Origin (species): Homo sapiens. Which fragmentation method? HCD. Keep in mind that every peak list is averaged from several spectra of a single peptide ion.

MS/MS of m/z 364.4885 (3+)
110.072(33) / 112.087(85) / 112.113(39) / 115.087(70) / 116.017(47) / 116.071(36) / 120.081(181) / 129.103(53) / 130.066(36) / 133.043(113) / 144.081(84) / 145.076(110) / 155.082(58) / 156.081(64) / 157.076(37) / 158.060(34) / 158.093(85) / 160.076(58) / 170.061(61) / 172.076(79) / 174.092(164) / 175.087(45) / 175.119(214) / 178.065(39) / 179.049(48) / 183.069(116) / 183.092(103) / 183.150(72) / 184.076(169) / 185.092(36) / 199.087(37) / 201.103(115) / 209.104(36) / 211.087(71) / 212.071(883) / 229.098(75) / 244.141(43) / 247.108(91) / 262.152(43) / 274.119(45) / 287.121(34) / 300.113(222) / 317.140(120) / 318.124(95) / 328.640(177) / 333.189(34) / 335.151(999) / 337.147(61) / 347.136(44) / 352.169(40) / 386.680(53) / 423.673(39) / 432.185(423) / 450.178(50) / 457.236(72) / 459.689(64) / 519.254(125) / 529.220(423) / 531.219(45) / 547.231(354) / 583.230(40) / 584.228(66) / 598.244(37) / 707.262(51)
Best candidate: (+42.01)-WC(+57.02)RPDC(+57.02)R
Estimated confidence: secure
Also possible: none close
Bonds covered: 6 of 6
Order taken from the database: none
Fragment ions:
| m/z | ion |
|---|---|
| 112.087 | R-NH3 immonium |
| 133.043 | C(cam) immonium |
| 158.093 | y1-NH3 |
| 175.119 | y1 |
| 201.103 | a1 |
| 229.098 | b1 |
| 274.119 | y4++ |
| 317.140 | y2-H2O |
| 318.124 | y2-NH3 |
| 335.151 | y2 |
| 352.169 | y5++ |
| 423.673 | y6-NH3++ |
| 432.185 | y6++ |
| 450.178 | y3 |
| 529.220 | y4-H2O |
| 547.231 | y4 |